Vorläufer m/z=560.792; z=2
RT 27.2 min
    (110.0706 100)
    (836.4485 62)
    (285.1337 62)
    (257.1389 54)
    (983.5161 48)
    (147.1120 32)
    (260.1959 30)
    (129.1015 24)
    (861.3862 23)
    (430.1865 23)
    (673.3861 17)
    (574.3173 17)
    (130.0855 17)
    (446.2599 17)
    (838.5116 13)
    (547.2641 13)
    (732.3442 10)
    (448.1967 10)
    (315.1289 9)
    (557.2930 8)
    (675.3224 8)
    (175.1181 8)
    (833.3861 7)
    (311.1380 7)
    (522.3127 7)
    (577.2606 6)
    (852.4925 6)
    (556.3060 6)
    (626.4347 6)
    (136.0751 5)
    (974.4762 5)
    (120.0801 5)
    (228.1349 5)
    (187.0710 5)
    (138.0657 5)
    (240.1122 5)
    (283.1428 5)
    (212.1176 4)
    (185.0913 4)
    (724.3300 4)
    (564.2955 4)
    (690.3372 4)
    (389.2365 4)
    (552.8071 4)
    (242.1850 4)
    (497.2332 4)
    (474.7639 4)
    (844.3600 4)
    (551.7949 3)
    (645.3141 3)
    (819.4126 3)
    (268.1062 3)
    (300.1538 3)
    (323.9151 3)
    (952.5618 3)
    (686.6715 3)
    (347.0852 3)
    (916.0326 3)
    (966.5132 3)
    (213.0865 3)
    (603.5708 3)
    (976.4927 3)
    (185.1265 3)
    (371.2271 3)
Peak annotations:
y1 +K	147.1120
y2 +L	260.1959
y3 +E	389.2365
y4 +G	446.2599
y5 +Q	574.3173
y6 +V	673.3861
y7 +Y	836.4485
y8 +F	983.5161
b2 +HF	285.1337
b3 +Y	448.1967
b4 +V	547.2641
b5 +Q	675.3224
b6 +G	732.3442
b7 +E	861.3862
b8 +L	974.4762
y1-H2O	129.1015
y1-NH3	130.0855
y2-H2O	242.1850
y3-H2O	371.2271
y5-H2O	556.3060
y5-NH3	557.2930
b3-H2O	430.1865
b7-NH3	844.3600
a2	257.1389
a7	833.3861
int(GE)	187.0710
int(VQ)	228.1349
int(FY-CO)	283.1428
int(GEL)	300.1538
int(FY)	311.1380
int(QGE)	315.1289
immonium H	110.0706
immonium F	120.0801
immonium Y	136.0751
Candidate: HFYVQGELK - 0.99
Matched intensity: 83%; Cleavages seen: 8 of 8; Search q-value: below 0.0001; Protein: Outermembrane protein (Fjoh_3514, A5FE38); Taxon: Flavobacterium johnsoniae; Measured neutral mass: 1119.569 Da; Order not fixed by the main ion series: none

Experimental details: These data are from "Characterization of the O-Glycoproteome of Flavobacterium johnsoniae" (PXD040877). The sample was sourced from Flavobacterium johnsoniae UW101. Sample details: strain: UW101; extract: SDS-PAGE gel bands, trypsin digest. The proteins underwent trypsin digestion. Instrument of acquisition: Orbitrap Fusion Lumos.